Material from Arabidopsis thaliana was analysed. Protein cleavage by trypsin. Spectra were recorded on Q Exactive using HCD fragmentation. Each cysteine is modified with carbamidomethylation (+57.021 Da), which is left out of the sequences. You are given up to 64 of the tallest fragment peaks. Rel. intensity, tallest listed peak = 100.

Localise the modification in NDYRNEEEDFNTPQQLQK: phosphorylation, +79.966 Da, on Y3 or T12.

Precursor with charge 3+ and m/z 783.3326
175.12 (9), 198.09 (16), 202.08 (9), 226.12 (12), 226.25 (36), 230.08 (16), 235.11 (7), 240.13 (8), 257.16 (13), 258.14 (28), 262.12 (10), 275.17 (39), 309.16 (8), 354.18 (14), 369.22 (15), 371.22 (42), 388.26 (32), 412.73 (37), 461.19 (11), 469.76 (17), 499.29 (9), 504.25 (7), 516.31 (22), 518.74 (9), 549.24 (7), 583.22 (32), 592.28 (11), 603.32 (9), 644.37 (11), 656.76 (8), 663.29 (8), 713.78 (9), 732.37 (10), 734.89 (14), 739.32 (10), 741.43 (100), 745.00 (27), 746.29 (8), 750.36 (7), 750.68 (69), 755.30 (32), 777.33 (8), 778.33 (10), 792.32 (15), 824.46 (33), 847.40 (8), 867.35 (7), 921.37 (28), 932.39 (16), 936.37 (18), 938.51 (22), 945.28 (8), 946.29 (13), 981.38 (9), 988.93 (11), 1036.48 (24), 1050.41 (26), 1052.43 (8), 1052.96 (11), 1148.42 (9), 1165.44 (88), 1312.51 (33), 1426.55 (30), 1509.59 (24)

Modification at T12 explains b9^2 at 583.22, b9 at 1165.44 and b10 at 1312.51; modification at Y3 does not. The modification is located at T12, i.e. NDYRNEEEDFNT(+79.97)PQQLQK.

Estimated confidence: 0.99
Matched peaks:
741.43: y6
1165.44: b9
750.68: p-98^3
371.22: y6^2
275.17: y2
412.73: y7-98^2
824.46: y7-98
1312.51: b10
583.22: b9^2
755.30: b12-98^2
388.26: y3
1426.55: b11
921.37: b7
258.14: y2-17
1050.41: b8
1509.59: b12-98
1036.48: y8
516.31: y4
938.51: y8-98
469.76: y8-98^2
230.08: b2
792.32: b6
354.18: int(PQQ)
257.16: y2-18
226.12: int(PQ)
592.28: y9^2
461.19: b7^2
644.37: y5
262.12: int(FN)
202.08: a2
713.78: b11^2
518.74: y8^2
499.29: y4-17
777.33: p-18^3
656.76: b10^2
663.29: b5
549.24: b4